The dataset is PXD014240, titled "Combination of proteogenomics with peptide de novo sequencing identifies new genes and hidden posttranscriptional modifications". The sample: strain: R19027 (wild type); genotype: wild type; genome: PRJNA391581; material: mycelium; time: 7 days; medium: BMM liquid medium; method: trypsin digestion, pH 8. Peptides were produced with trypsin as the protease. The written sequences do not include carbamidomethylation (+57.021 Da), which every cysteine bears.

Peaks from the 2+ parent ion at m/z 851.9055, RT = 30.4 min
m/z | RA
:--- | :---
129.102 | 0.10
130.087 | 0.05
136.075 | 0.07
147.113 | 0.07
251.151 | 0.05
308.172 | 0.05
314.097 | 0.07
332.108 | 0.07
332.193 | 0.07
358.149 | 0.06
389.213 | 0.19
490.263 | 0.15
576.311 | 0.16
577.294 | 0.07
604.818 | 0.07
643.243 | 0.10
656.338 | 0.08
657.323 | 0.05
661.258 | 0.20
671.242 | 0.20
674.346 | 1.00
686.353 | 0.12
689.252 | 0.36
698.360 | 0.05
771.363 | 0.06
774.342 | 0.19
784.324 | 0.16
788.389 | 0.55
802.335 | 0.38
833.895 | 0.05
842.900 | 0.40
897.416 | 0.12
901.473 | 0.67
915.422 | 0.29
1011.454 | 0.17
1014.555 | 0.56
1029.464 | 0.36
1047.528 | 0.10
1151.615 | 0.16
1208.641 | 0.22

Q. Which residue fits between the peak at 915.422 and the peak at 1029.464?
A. The step is 114.042; asparagine (N) has residue mass 114.043 and matches it.

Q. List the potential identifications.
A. ESDYGHLLNPSTGGQK (confidence 0.99)

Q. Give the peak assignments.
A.
- 674.346: y7+
- 901.473: y9+
- 1014.555: y10+
- 788.389: y8+
- 842.900: precursor-H2O++
- 802.335: b7+
- 1029.464: b9+
- 689.252: b6+
- 915.422: b8+
- 1208.641: y12+
- 661.258: a6+
- 671.242: b6-H2O+
- 389.213: y4+
- 774.342: a7+
- 1011.454: b9-H2O+
- 1151.615: y11+
- 576.311: y11++
- 784.324: b7-H2O+
- 490.263: y5+
- 897.416: b8-H2O+
- 686.353: y13++
- 129.102: y1-H2O+
- 656.338: y7-H2O+
- 147.113: y1+
- 314.097: b3-H2O+
- 604.818: y12++
- 577.294: y6+
- 136.075: imm(Y)
- 332.193: y3+
- 332.108: b3+
- 771.363: y8-NH3+
- 358.149: YGH internal
- 130.087: y1-NH3+
- 657.323: y7-NH3+
- 251.151: HL internal
- 308.172: GHL internal

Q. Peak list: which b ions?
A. b3, b6, b7, b8 and b9.

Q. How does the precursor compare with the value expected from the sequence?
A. By calculation the m/z is 851.9052, which means an error of +0.4 ppm.